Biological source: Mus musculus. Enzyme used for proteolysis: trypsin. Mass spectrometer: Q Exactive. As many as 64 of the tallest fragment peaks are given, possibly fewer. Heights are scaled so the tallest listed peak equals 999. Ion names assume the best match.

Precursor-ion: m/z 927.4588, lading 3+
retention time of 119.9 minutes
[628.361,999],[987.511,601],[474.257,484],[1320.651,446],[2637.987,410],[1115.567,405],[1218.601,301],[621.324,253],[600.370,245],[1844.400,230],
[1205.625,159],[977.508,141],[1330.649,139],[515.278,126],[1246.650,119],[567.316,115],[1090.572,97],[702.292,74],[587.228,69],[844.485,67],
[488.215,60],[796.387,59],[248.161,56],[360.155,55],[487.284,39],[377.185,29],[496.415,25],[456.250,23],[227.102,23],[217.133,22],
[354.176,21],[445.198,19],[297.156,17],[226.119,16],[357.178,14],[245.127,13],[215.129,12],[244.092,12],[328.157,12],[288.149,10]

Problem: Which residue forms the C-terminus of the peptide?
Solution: Lysine, K.

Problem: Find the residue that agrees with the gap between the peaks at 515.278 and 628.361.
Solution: Here the gap is 113.083, a match for leucine or isoleucine (L/I) with its residue mass of 113.084.

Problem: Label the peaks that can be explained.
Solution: y2 = 248.161, y4 = 474.257, y5 = 621.324, y9 = 1090.572, b2 = 288.149, b4 = 515.278, b5 = 628.361, b8 = 987.511, b9 = 1115.567, y4-H2O = 456.250, a4 = 487.284, a5 = 600.370, int PF-CO = 217.133, int PE = 227.102, int DQ = 244.092, int PF = 245.127, int LNE = 357.178, int PFD = 360.155, int PFDQ = 488.215

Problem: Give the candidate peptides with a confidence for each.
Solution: MRNIIPFDQMTIDDLNEIFPETK, probability 0.99

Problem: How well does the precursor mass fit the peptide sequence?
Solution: Calculated m/z: 927.4593; error: -0.5 ppm.

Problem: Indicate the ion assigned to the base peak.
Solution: Assignment for m/z 628.361: b5, i.e. the first 5 residues (MRNII), charge 1+.